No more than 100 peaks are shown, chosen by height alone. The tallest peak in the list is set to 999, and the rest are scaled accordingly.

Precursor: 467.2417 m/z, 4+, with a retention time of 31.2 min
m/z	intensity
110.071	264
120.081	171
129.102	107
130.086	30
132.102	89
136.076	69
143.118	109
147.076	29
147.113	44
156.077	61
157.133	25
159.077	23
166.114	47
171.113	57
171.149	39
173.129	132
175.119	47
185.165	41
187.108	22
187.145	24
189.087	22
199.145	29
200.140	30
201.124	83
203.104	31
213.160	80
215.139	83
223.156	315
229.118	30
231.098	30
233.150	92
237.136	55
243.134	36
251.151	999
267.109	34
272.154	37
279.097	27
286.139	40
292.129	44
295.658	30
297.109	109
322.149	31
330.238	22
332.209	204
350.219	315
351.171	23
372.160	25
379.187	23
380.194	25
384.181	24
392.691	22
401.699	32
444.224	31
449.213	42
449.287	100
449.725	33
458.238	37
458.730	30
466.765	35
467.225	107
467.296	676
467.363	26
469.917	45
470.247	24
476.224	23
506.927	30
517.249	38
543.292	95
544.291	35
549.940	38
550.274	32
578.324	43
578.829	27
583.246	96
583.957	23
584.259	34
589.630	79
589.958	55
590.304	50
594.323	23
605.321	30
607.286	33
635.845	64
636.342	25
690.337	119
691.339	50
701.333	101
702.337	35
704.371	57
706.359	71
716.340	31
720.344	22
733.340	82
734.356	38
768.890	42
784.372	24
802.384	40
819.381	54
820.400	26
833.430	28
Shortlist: {"VTEEHDTAIVVEPDRR": "high"}
Molecular formula: C78H128N24O29; Theoretical neutral mass: 1864.9279 Da; Precursor mass error: +5.2 ppm; Explained intensity: 16%; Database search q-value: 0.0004; Protein: Fructose-1,6-bisphosphatase 1a isoform X1 (fbp1a, A0AC58JHQ4); Location: 96-111; Organism: Danio rerio; Measured neutral mass: 1864.938 Da
Assigned peaks: y1 (175.119); y2 2+ (166.114); y4 (543.292); y4 2+ (272.154); y10 2+ (578.324); y11 2+ (635.845); y12 2+ (704.371); y12 3+ (469.917); y13 2+ (768.890); y14 2+ (833.430); y15 3+ (589.630); b2 (201.124); a2 (173.129); immonium H (110.071); y12 3+ isotope (470.247); y4 isotope (544.291); y10 2+ isotope (578.829); y11 2+ isotope (636.342)

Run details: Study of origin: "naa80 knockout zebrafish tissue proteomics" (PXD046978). The sample was taken from Danio rerio. Recorded for this sample: material: gut; genotype: wild type. Peptides were produced with trypsin as the protease. Note that the data were acquired on Orbitrap Exploris 480 with HCD fragmentation.